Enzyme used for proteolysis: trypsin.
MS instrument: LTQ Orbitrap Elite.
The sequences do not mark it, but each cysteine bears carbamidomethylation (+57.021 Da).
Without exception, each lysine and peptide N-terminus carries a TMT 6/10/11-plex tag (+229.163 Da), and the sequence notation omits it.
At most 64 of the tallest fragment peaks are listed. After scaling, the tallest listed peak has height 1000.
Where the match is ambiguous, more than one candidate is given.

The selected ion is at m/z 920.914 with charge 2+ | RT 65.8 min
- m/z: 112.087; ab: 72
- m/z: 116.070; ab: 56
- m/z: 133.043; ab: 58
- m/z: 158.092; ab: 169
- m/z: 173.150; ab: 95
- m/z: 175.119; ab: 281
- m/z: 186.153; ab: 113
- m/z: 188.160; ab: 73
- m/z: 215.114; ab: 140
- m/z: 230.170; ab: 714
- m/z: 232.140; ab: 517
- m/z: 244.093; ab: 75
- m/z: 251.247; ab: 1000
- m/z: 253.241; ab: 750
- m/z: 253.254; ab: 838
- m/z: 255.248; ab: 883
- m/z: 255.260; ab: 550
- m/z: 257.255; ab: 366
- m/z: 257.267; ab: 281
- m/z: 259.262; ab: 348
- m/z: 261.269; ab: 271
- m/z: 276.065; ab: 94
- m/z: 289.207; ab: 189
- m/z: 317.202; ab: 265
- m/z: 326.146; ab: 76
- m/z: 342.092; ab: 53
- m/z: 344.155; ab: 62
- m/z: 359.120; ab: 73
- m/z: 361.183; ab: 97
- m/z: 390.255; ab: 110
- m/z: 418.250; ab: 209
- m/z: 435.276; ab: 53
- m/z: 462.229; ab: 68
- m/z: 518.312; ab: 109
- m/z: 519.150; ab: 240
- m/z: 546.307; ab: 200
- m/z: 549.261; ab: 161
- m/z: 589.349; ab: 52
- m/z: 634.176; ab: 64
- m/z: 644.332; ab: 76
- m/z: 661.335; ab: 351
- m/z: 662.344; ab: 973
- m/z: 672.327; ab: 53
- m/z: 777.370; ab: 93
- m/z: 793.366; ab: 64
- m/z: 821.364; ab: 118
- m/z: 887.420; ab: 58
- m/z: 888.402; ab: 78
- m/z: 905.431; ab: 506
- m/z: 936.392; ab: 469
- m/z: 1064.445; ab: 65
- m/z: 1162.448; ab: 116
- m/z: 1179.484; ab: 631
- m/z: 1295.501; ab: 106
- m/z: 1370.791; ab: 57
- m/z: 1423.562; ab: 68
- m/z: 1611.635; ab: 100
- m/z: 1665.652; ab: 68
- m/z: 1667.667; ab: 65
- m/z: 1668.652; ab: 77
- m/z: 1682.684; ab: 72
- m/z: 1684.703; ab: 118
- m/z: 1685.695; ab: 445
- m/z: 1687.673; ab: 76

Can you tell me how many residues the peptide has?
Number of residues: 14.

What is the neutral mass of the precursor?
1839.813 Da. Working: subtract the proton mass 1.00728 from the m/z, then multiply by 2.

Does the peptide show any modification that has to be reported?
Negative.

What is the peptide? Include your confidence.
STQDCDQDISTEGR (prob. 0.90)

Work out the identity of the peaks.
* 175.12 = y1
* 232.14 = y2
* 361.18 = y3
* 462.23 = y4
* 549.26 = y5
* 662.34 = y6
* 777.37 = y7
* 905.43 = y8
* 1423.56 = y12
* 317.20 = b1
* 418.25 = b2
* 546.31 = b3
* 661.34 = b4
* 821.36 = b5
* 936.39 = b6
* 1064.45 = b7
* 1179.48 = b8
* 158.09 = y1-NH3
* 215.11 = y2-NH3
* 344.16 = y3-NH3
* 644.33 = y6-H2O
* 887.42 = y8-H2O
* 888.40 = y8-NH3
* 1162.45 = b8-NH3
* 289.21 = a1
* 390.26 = a2
* 518.31 = a3
* 793.37 = a5
* 244.09 = internal QD
* 276.07 = internal DC
* 359.12 = internal DQD
* 519.15 = internal QDCD
* 112.09 = imm(R-NH3)
* 133.04 = imm(C(cam))
* 230.17 = whole tag

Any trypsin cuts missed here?
No.

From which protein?
Vitellogenin domain-containing protein (MGAL_10B068583, A0A8B6DJL7), residues 104 to 117.

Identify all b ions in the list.
b1, b2, b3, b4, b5, b6, b7 and b8.